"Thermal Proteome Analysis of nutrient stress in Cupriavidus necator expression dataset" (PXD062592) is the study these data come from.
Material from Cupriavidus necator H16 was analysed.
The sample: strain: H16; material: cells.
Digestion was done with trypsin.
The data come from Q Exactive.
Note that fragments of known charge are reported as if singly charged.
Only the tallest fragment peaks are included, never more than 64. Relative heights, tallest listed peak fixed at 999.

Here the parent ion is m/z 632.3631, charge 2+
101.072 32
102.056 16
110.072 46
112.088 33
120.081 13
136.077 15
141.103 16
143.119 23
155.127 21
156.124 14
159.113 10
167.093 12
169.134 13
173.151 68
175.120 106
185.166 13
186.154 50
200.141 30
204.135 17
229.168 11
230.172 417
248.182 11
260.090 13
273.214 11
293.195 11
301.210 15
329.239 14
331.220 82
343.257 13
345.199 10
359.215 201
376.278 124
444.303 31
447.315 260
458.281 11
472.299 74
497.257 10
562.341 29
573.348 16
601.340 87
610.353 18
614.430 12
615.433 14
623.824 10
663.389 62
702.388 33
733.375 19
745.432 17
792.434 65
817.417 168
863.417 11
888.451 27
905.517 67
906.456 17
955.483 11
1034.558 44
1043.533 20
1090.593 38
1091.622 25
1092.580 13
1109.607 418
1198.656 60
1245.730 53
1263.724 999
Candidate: (+229.16)-EIETDAK(+229.16) 99%
PTMs: a TMT 6/10/11-plex tag on the N-terminus and a TMT 6/10/11-plex tag on K7
Calculated mass: 1262.7124 Da
Precursor error: -0.6 ppm
Share of listed intensity explained: 65%
Bond coverage: 6 of 6
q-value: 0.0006
Species: Cupriavidus necator
Stretches of unproven order: none
Fragment ions:
1263.724,p+
230.172,tag ion
447.315,y2+
359.215,b1+
817.417,b5+
376.278,y1+
601.340,b3+
331.220,a1+
472.299,b2+
905.517,y6+
792.434,y5+
663.389,y4+
702.388,b4+
444.303,a2+
562.341,y3+
888.451,b6+
102.056,Imm-E
573.348,a3+